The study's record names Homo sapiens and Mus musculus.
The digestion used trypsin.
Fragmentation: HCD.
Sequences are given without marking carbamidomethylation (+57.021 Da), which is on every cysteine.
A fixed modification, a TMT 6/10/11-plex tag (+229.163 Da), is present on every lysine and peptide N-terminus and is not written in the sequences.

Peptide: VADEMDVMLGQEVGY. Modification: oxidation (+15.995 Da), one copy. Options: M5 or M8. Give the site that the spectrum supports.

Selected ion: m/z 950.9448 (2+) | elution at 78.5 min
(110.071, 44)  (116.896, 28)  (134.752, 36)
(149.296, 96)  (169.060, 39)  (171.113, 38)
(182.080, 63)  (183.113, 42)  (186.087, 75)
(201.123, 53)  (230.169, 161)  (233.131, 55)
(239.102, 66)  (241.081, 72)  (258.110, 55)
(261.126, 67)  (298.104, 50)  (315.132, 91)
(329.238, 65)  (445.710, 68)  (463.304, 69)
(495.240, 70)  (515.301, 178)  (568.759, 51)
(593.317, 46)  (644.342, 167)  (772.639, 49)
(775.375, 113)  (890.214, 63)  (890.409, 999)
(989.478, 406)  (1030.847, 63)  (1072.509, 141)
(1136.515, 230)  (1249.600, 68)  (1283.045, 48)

The site that agrees with b5 at 775.375, b6 at 890.409 and b7 at 989.478 is M8 and not M5. Modified at M8: VADEMDVM(ox)LGQEVGY.

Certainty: confident, 99%
Ion assignments:
182.080: y1
239.102: y2
329.238: b1
515.301: b3
644.342: b4
775.375: b5
890.409: b6
989.478: b7
1136.515: b8
1249.600: b9
1072.509: b8-CH4SO
171.113: internal LG
186.087: internal GQ
233.131: internal M(ox)L-CO
258.110: internal QE
261.126: internal M(ox)L
230.169: intact tag